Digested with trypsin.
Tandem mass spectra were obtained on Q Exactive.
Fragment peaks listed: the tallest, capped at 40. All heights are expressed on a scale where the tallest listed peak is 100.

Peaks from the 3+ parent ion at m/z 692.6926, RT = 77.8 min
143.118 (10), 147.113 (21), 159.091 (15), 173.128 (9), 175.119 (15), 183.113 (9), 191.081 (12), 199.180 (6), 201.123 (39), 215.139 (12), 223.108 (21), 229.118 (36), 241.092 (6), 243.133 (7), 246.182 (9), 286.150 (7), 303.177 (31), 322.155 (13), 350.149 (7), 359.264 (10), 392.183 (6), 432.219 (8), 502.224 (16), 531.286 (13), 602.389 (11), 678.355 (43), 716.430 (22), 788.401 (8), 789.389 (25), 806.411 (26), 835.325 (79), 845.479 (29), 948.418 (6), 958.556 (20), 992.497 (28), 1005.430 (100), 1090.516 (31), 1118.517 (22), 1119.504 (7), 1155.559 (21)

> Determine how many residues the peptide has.
19 amino acid residues.

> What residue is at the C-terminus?
Lysine (K).

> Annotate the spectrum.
{"147.11": "y1 +K", "246.18": "y2 +V", "359.26": "y3 +L", "602.39": "y6 +GSV", "716.43": "y7 +N", "845.48": "y8 +E", "958.56": "y9 +I", "502.22": "b4", "835.33": "b7 +MSD", "948.42": "b8 +L", "1005.43": "b9 +G", "1118.52": "b10 +I", "1090.52": "a10", "215.14": "internal IE-CO", "243.13": "internal IE"}

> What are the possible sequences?
1. RSEEMSDLGIIENGSVLVK: 95%
Probably co-isolated: VEYWQFVEQR, 2+, precursor 692.34. Ions: y1 175.12, b2 229.12, y2 303.18, b3 392.18, y3 432.22, y4 531.29, y5 678.36, y6 806.41, y7 992.50, y8 1155.56